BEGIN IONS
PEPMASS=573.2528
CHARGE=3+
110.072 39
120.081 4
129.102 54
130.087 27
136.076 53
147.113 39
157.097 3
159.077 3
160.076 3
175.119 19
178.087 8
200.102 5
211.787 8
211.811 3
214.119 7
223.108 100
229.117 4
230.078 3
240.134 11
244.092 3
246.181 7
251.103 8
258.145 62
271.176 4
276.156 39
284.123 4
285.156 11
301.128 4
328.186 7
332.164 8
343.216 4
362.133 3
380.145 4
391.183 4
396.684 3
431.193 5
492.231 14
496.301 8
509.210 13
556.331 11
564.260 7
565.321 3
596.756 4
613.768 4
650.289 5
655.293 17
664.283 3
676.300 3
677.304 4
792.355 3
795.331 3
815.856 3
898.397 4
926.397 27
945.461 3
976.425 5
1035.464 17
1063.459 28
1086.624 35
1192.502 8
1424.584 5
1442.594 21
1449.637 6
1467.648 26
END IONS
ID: SYNERFEHYTDEK (confidence 99%)
Modified residues: none
Chemical formula: C75H104N20O27
Theoretical neutral mass: 1716.7380 Da
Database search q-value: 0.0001
Precursor neutral mass: 1716.737 Da
Order not fixed by the main ion series: E4-R5, F6-E7
Peak identities:
  110.07 H immonium
  120.08 F immonium
  129.10 y1-H2O
  130.09 y1-NH3
  136.08 Y immonium
  147.11 y1
  223.11 a2
  244.09 int NE
  251.10 b2
  258.15 y2-H2O
  276.16 y2
  301.13 int HY
  362.13 int YTD-H2O
  380.15 int YTD
  391.18 y3
  396.68 y6^2
  492.23 y4
  613.77 b9^2
  650.29 b5
  655.29 y5
  664.28 b10^2
  677.30 y10^2
  792.36 y6
  815.86 y12^2
  926.40 b7
  1035.46 a8
  1063.46 b8
  1424.58 b11-H2O
  1442.59 b11
  1449.64 y11-H2O
  1467.65 y11

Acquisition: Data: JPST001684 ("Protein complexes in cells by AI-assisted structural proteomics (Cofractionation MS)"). Sampled organism(s): Bacillus subtilis subsp. subtilis str. 168. Conditions of this sample: strain: 168. The protease used was trypsin. Spectra were acquired on Q Exactive.